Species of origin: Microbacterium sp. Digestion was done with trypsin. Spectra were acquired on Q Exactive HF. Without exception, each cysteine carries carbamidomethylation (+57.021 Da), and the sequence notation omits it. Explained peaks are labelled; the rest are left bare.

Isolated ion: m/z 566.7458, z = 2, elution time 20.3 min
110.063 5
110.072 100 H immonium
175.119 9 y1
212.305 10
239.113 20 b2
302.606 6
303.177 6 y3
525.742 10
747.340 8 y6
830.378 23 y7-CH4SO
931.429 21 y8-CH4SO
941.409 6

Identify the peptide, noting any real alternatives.
1. HTM(ox)WEEGAR	very high

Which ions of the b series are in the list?
b2.

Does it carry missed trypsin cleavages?
No missed cleavages.

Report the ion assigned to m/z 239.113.
Ion: b2. m/z: 239.113. Corresponds to the first 2 residues (HT), charge 1+.